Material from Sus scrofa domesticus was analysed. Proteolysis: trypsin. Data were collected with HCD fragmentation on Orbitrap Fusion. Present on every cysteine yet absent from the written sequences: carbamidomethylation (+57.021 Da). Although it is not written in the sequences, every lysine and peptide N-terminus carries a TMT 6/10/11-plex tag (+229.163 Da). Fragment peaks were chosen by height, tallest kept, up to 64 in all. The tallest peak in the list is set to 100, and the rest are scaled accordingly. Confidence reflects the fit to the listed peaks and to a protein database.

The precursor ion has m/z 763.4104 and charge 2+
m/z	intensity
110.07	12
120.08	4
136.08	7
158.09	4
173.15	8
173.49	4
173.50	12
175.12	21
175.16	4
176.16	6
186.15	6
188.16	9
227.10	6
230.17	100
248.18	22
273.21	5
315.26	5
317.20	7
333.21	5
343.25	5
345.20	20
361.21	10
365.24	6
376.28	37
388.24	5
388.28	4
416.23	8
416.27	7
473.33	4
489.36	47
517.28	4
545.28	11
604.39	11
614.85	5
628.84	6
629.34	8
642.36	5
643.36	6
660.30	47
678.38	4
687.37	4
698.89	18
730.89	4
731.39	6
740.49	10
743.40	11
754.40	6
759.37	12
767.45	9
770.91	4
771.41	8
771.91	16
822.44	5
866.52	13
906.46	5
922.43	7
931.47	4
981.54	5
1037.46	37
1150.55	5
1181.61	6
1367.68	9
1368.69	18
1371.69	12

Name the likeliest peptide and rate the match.
DAEDVYDLK (confidence 99%)

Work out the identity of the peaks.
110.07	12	none
120.08	4	none
136.08	7	immonium Y
158.09	4	none
173.15	8	none
173.49	4	none
173.50	12	none
175.12	21	none
175.16	4	none
176.16	6	none
186.15	6	none
188.16	9	none
227.10	6	none
230.17	100	whole tag
248.18	22	none
273.21	5	none
315.26	5	none
317.20	7	a1
333.21	5	none
343.25	5	none
345.20	20	b1
361.21	10	none
365.24	6	none
376.28	37	y1
388.24	5	a2
388.28	4	none
416.23	8	b2
416.27	7	none
473.33	4	none
489.36	47	y2
517.28	4	a3
545.28	11	b3
604.39	11	y3
614.85	5	none
628.84	6	none
629.34	8	none
642.36	5	none
643.36	6	none
660.30	47	b4
678.38	4	none
687.37	4	none
698.89	18	none
730.89	4	none
731.39	6	none
740.49	10	none
743.40	11	none
754.40	6	p-H2O++
759.37	12	b5
767.45	9	y4
770.91	4	none
771.41	8	none
771.91	16	none
822.44	5	none
866.52	13	y5
906.46	5	none
922.43	7	b6
931.47	4	none
981.54	5	y6
1037.46	37	b7
1150.55	5	b8
1181.61	6	none
1367.68	9	none
1368.69	18	none
1371.69	12	none

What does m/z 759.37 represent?
You are looking at b5 at m/z 759.37, which corresponds to the first 5 residues (DAEDV), charge 1+.

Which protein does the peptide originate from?
Carboxymethylenebutenolidase homolog (A0A8D1QRX3), residues 161 to 169; it is shared, with other genes numbering 4.

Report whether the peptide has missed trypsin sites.
None were missed.

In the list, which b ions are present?
b1, b2, b3, b4, b5, b6, b7 and b8.